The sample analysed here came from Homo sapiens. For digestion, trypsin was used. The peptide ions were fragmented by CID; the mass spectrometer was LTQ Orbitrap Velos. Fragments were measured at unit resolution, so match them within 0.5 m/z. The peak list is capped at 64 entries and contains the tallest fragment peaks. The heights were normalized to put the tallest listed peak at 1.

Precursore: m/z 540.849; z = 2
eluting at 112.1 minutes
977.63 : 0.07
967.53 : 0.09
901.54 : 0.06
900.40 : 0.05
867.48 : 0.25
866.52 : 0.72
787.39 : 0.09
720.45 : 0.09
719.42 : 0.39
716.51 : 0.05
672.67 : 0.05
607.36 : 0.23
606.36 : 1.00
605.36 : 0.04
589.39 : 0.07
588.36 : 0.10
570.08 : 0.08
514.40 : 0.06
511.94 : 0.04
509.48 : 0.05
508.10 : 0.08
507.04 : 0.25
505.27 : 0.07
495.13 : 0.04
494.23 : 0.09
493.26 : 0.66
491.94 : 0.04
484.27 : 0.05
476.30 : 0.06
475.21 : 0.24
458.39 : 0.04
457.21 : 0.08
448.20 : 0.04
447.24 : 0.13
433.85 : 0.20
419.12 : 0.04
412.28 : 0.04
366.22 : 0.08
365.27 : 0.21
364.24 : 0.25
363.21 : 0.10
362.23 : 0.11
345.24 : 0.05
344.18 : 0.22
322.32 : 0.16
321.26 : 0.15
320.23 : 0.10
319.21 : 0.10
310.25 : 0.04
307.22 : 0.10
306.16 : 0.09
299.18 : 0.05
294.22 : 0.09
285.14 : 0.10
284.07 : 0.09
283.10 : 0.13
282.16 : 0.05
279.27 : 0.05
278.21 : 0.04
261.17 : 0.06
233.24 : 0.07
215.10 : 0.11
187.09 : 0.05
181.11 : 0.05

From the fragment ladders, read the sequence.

Taking the precursor at m/z 540.849 with its charge of 2+, we get a neutral mass of 1079.683 Da.

From the C-terminus, the y series, with water plus one proton (19.018) as its origin:
y(n) 181.11: +162.09 = a stretch of undetermined residues
y(n) 294.22: +113.11 = L/I
y(n) 365.27: +71.05 = A
y(n) 493.26: +127.99 = K/Q
y(n) 606.36: +113.10 = L/I
y(n) 719.42: +113.06 = L/I
y(n) 866.52: +147.10 = F
y(n) 967.53: +101.01 = T
Last y -> MH+ (whole peptide): 113.16 = L/I

b series from the N-terminal end, starting value H+ (1.007):
b2 215.10: +214.09 = a gap consistent with D + V, or L/I + T
b3 362.23: +147.13 = F
b4 475.21: +112.98 = L/I
b5 588.36: +113.15 = L/I
b6 716.51: +128.15 = K/Q
b7 787.39: +70.88 = A
b8 900.40: +113.01 = L/I
Remainder from the last b ion to MH+ minus water: 162.28 = a stretch of undetermined residues

Reading, N- to C-terminus: LTFLL(K/Q)AL<gap 162.09> (unresolved stretches are given as masses). Mass does not tell L from I, so L stands for either.

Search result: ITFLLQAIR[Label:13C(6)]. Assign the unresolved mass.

Gap 162.09 -> R[Label:13C(6)] (162.121)
Calculated mass 1079.680 Da; observed 1079.683 Da.

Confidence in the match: near certain
Ion assignments:
m/z 606.36: y5
m/z 866.52: y7
m/z 493.26: y4
m/z 719.42: y6
m/z 867.48: y7 13C
m/z 475.21: b4
m/z 607.36: y5 13C
m/z 344.18: b3-H2O
m/z 365.27: y3
m/z 433.85: y7^2+
m/z 447.24: a4
m/z 215.10: b2
m/z 362.23: b3
m/z 588.36: b5
m/z 494.23: y4 13C
m/z 294.22: y2
m/z 967.53: y8
m/z 720.45: y6 13C
m/z 787.39: b7
m/z 457.21: b4-H2O
m/z 187.09: a2
m/z 181.11: y1
m/z 484.27: y8^2+
m/z 900.40: b8
m/z 716.51: b6